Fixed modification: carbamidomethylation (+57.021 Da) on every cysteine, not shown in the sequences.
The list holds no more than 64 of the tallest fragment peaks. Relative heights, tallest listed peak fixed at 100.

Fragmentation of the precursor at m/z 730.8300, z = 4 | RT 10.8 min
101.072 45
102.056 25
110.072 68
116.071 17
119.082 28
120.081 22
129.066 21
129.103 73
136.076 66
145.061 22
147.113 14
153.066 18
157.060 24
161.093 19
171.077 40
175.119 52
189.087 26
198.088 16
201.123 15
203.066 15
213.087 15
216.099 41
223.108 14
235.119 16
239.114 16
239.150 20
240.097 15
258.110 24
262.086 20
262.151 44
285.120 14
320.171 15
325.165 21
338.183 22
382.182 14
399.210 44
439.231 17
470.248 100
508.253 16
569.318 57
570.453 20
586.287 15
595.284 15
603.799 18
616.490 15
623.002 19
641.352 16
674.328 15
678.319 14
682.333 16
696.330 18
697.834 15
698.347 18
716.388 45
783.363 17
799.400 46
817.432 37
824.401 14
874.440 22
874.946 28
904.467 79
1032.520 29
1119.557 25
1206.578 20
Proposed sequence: LSHTSSTSSDSGSQYSTSSQSTFVAHSR picked at isotope +1, probability 90%
Mods: none
Elemental formula: C118H183N37O50
Theoretical neutral mass: 2918.2915 Da
Share of listed intensity explained: 63%
Species: Homo sapiens
Interpreted peaks: {"101.072": "Q immonium", "110.072": "H immonium", "120.081": "F immonium", "136.076": "Y immonium", "145.061": "internal SG", "161.093": "internal TS-CO", "171.077": "internal TS-H2O", "175.119": "y1", "189.087": "internal TS", "198.088": "internal SQ-H2O", "201.123": "b2", "203.066": "internal SD", "216.099": "internal SQ", "239.114": "internal HT", "262.151": "y2", "320.171": "b3-H2O", "338.183": "b3", "382.182": "y3-NH3", "399.210": "y3", "439.231": "b4", "470.248": "y4", "508.253": "b5-H2O", "569.318": "y5", "595.284": "b6-H2O", "603.799": "y11++", "696.330": "b7-H2O", "697.834": "y13++", "716.388": "y6", "783.363": "b8-H2O", "817.432": "y7", "904.467": "y8", "1032.520": "y9", "1119.557": "y10", "1206.578": "y11"}

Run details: The sample originates from Homo sapiens. Sample conditions: strain: HUVEC (primary human umbilical vein endothelial cells); material: endothelial cells; treatment: interleukin 1-beta; extract: cytoplasmic fraction; method: Q Exactive, data-dependent acquisition, label-free. Digestion: trypsin. The fragmentation method was HCD.